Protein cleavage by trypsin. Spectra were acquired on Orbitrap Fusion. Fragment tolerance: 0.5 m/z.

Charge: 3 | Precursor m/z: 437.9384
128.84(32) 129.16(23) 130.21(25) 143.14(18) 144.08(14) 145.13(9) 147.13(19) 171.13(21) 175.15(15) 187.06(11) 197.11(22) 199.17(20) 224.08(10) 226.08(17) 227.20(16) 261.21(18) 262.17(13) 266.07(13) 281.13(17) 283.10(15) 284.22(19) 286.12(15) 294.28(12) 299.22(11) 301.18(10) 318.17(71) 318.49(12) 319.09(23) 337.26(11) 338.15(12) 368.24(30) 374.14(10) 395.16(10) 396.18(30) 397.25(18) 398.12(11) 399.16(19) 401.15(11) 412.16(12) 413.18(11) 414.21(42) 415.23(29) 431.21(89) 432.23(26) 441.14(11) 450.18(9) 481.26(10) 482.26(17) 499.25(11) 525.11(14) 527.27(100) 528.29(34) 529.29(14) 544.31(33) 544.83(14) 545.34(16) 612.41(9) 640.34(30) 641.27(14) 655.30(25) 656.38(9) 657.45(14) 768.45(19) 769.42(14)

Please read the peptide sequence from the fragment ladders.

The 3+ precursor ion, m/z 437.9384, has neutral mass 1310.793 Da.

y ladder, read from the C-terminal end, beginning with water plus a proton (19.018):
y1 147.13: +128.11 = K/Q
y2 261.21: +114.08 = N
y3 318.17: +56.96 = G
y4 431.21: +113.04 = L/I
y5 544.31: +113.10 = L/I
Intact peptide (MH+) less the final y ion: 767.49 = a gap (residues unknown)

b ladder, read from the N-terminal end, beginning with a proton (1.007):
b ion 299.22: +298.21 = a gap (residues unknown)
b ion 414.21: +114.99 = D
b ion 527.27: +113.06 = L/I
b ion 640.34: +113.07 = L/I
b ion 768.45: +128.11 = K/Q

Together the steps give [gap 298.21]DLL(K/Q)LLGN(K/Q), with each open stretch written as its mass. L stands for leucine or isoleucine, which have the same mass.

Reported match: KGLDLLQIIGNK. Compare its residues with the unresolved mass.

298.21 = KGL (calculated 298.200)
Whole peptide: calculated 1310.792 Da, measured 1310.793.

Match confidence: near certain
Fragment matches:
147.13  y1
261.21  y2
281.13  b3-H2O
299.22  b3
301.18  y3-NH3
318.17  y3
396.18  b4-H2O
414.21  b4
431.21  y4
432.23  y4 isotope
527.27  b5
528.29  b5 isotope
544.31  y5
640.34  b6
641.27  b6 isotope
768.45  b7